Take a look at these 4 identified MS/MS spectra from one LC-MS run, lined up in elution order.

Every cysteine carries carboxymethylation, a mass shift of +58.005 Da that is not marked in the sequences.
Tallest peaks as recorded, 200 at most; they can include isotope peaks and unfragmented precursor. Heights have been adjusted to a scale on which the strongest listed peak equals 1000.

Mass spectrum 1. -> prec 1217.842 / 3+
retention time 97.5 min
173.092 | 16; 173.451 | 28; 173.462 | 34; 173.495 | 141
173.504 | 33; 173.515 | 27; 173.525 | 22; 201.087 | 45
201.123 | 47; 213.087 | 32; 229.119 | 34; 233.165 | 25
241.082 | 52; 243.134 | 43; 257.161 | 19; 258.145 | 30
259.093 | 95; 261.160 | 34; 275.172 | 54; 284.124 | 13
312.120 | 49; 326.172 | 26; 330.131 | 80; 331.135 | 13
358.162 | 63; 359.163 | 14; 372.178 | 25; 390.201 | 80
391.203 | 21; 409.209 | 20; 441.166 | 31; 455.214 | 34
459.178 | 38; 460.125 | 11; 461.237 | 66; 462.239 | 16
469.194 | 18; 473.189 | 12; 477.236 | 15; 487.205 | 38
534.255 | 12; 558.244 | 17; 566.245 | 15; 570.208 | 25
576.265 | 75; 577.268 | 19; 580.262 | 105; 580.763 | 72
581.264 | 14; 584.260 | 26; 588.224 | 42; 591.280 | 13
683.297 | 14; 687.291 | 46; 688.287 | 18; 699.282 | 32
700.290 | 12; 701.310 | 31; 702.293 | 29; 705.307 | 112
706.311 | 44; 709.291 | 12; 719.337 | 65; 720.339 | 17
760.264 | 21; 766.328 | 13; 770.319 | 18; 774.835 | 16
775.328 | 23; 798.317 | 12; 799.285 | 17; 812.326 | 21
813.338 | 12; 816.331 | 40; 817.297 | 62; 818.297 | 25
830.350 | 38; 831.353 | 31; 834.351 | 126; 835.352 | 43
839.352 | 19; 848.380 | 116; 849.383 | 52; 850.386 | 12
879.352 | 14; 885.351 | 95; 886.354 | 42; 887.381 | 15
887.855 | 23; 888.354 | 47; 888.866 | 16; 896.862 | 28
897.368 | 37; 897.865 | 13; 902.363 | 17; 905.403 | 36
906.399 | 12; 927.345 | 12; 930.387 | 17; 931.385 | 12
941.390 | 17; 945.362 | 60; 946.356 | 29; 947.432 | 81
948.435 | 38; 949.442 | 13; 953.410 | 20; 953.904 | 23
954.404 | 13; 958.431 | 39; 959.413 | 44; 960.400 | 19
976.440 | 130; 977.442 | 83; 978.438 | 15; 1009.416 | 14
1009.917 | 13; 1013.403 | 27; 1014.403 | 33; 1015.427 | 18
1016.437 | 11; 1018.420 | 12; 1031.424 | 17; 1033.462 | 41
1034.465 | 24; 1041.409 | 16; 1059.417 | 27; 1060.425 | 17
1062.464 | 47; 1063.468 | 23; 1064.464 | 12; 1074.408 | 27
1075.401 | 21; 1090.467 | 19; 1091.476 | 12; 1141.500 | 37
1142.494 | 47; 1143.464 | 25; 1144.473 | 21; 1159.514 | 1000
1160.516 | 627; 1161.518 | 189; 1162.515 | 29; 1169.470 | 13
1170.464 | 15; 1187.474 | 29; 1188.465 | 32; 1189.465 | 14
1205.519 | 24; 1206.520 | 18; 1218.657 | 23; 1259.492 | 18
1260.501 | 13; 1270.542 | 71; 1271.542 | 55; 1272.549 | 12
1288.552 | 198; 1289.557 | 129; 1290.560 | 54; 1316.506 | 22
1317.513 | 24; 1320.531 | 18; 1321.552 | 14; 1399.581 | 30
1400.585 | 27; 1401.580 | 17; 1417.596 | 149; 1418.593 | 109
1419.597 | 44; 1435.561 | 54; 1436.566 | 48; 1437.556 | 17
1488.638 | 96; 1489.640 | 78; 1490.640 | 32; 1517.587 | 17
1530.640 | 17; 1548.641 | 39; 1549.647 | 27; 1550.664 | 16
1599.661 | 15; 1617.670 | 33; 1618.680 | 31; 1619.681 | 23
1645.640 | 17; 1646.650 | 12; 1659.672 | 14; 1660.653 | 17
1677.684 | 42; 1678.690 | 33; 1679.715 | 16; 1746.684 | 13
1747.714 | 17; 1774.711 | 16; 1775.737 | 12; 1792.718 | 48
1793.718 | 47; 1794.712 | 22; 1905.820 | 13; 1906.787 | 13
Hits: {"FLESGGQEGAGGDDDLEDLEEAEEPDLEEDADQK": "high, 99%"}
Peak annotations: 1159.514 [y10] | 1160.516 [y10 isotope] | 1288.552 [y11] | 1161.518 [y10 2nd isotope] | 1417.596 [y12] | 976.440 [b10] | 1289.557 [y11 isotope] | 834.351 [y7] | 848.380 [b8] | 705.307 [y6] | 1418.593 [y12 isotope] | 580.262 [y10^2+] | 1488.638 [y13] | 259.093 [int(EE)] | 977.442 [b10 isotope] | 947.432 [y8] | 330.131 [int(EEA)] | 390.201 [b3] | 1489.640 [y13 isotope] | 576.265 [y5] | 580.763 [y10^2+ isotope] | 1270.542 [y11-H2O] | 461.237 [y4] | 719.337 [b7] | 358.162 [int(DLE)] | 1271.542 [y11-H2O isotope] | 275.172 [y2] | 1435.561 [b15] | 1290.560 [y11 2nd isotope] | 241.082 [int(EE-H2O)] | 849.383 [b8 isotope] | 312.120 [int(EEA-H2O)] | 1792.718 [b18] | 1436.566 [b15 isotope] | 1793.718 [b18 isotope] | 201.123 [int(DL-CO)] | 1142.494 [y10-NH3] | 1062.464 [y9] | 687.291 [y6-H2O] | 201.087 [int(EA)] | 706.311 [y6 isotope] | 959.413 [b10-NH3] | 1419.597 [y12 2nd isotope] | 835.352 [y7 isotope] | 243.134 [int(LE)] | 1677.684 [b17] | 1033.462 [b11] | 816.331 [y7-H2O] | 1548.641 [b16] | 958.431 [b10-H2O] | 487.205 [int(EDLE)] | 948.435 [y8 isotope] | 1141.500 [y10-H2O] | 905.403 [b9] | 455.214 [int(EPDL)] | 229.119 [int(DL)] | 261.160 [b2] | 1617.670 [y14] | 1678.690 [b17 isotope] | 699.282 [int(PDLEED)] | 1490.640 [y13 2nd isotope] | 213.087 [int(PD)] | 1618.680 [y14 isotope] | 1399.581 [y12-H2O] | 258.145 [y2-NH3] | 1162.515 [y10 3rd isotope] | 1549.647 [b16 isotope] | 1400.585 [y12-H2O isotope] | 584.260 [int(PDLEE)] | 326.172 [int(PDL)] | 372.178 [int(LEE)] | 233.165 [a2] | 1034.465 [b11 isotope] | 1205.519 [b13] | 1063.468 [y9 isotope] | 1619.681 [y14 2nd isotope] | 1794.712 [b18 2nd isotope] | 391.203 [b3 isotope] | 577.268 [y5 isotope] | 257.161 [y2-H2O] | 1320.531 [b14] | 1206.520 [b13 isotope] | 1660.653 [b17-NH3] | 1530.640 [b16-H2O] | 720.339 [b7 isotope] | 1401.580 [y12-H2O 2nd isotope] | 462.239 [y4 isotope] | 1774.711 [b18-H2O] | 173.092 [int(EA-CO)] | 477.236 [b4] | 1599.661 [y14-H2O] | 978.438 [b10 2nd isotope] | 581.264 [y10^2+ 2nd isotope] | 359.163 [int(DLE) isotope] | 1659.672 [b17-H2O] | 1905.820 [b19] | 331.135 [int(EEA) isotope] | 591.280 [b6] | 949.442 [y8 2nd isotope] | 534.255 [b5] | 850.386 [b8 2nd isotope] | 700.290 [int(PDLEED) isotope] | 1272.549 [y11-H2O 2nd isotope] | 906.399 [b9 isotope] | 473.189 [int(DDLE)] | 1064.464 [y9 2nd isotope]

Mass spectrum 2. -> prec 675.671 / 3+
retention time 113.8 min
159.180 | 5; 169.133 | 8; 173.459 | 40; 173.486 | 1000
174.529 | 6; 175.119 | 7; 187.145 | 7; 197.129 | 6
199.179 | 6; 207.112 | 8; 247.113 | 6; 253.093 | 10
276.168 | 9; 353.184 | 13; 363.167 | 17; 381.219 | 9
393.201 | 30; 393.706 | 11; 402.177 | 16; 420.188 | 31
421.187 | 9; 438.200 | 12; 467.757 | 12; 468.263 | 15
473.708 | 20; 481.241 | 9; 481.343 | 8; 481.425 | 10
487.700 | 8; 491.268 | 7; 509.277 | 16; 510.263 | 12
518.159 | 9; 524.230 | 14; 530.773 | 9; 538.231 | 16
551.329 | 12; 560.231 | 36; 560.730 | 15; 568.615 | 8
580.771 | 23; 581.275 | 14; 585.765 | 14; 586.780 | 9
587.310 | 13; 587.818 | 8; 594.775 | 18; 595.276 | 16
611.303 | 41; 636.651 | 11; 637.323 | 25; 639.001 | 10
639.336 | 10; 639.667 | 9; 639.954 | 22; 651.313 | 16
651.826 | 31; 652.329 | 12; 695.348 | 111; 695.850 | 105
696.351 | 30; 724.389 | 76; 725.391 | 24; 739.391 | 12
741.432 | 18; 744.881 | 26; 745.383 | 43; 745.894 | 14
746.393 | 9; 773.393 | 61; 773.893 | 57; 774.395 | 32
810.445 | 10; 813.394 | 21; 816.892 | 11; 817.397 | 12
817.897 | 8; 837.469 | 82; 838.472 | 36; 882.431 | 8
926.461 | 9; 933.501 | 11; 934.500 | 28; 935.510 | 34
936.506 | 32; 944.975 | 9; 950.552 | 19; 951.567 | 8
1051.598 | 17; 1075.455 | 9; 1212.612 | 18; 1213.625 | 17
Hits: {"HDFKDGICTLLITEFSK": "high, 99%"}
Peak annotations: 837.469 [y7] | 724.389 [y6] | 611.303 [y5] | 838.472 [y7 isotope] | 725.391 [y6 isotope] | 813.394 [b7] | 950.552 [y8] | 1212.612 [y10] | 594.775 [b10^2+] | 1051.598 [y9] | 1213.625 [y10 isotope] | 538.231 [b9^2+] | 651.313 [b11^2+] | 595.276 [b10^2+ isotope] | 585.765 [b10-H2O^2+] | 510.263 [y4] | 253.093 [b2] | 1075.455 [b9] | 381.219 [y3] | 487.700 [b8^2+]

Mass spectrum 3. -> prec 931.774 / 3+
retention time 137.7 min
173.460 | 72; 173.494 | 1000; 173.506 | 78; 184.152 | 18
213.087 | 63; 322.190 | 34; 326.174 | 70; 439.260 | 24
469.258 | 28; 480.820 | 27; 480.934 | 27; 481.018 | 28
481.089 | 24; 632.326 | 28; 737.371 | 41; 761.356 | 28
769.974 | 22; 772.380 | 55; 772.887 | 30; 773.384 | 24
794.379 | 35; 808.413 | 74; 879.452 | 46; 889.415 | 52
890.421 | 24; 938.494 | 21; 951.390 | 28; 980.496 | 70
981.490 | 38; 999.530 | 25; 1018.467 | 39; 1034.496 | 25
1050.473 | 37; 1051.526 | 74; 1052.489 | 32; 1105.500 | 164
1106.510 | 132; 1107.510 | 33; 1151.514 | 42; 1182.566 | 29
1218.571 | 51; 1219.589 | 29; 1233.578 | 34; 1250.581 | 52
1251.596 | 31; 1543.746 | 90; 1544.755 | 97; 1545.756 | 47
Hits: {"VTPNCGSTSFVVPDLISEQEYFFR": "fairly high, 90%"}
Peak annotations: 1105.500 [y8] | 1106.510 [y8 isotope] | 1544.755 [y12 isotope] | 1543.746 [y12] | 326.174 [int(PDL)] | 772.380 [y12^2+] | 1250.581 [b12] | 889.415 [y6] | 1218.571 [y9] | 1545.756 [y12 2nd isotope] | 1151.514 [b11] | 1018.467 [y7] | 322.190 [y2] | 1107.510 [y8 2nd isotope] | 772.887 [y12^2+ isotope] | 1182.566 [y20-H2O^2+] | 632.326 [y4] | 469.258 [y3] | 761.356 [y5] | 890.421 [y6 isotope] | 773.384 [y12^2+ 2nd isotope] | 439.260 [int(PDLI)]
Probable co-eluting peptide: EKLCYVALDFENEMATAASSSSLEK [z=3] - 737.371 [y7] | 794.379 [b6] | 808.413 [y8] | 879.452 [y9] | 980.496 [y10] | 1051.526 [y11]

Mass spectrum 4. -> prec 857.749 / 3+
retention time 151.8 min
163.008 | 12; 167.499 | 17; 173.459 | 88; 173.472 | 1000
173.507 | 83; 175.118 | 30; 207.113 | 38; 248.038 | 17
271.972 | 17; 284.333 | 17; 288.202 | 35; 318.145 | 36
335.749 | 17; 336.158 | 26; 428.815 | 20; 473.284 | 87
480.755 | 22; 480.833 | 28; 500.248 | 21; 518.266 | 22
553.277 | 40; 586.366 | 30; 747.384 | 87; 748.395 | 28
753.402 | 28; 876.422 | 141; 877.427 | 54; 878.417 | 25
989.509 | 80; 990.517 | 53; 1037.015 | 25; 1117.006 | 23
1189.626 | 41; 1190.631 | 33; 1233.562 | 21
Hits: {"AYTISPSSVEDTMSLLECLGQIR": "fairly high, 90%"}
Peak annotations: 876.422 [y7] | 747.384 [y6] | 473.284 [y4] | 989.509 [y8] | 877.427 [y7 isotope] | 990.517 [y8 isotope] | 1189.626 [y10] | 207.113 [a2] | 318.145 [b3-H2O] | 288.202 [y2] | 1190.631 [y10 isotope] | 586.366 [y5] | 175.118 [y1] | 336.158 [b3] | 518.266 [b5-H2O] | 1233.562 [b12-H2O]

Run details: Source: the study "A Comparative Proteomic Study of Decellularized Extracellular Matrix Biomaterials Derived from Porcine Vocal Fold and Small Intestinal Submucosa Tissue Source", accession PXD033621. Species sampled: Sus scrofa. Recorded for this sample: material: vocal fold; treatment: native (not decellularized). The protease here was trypsin. Spectrometer: Orbitrap Fusion.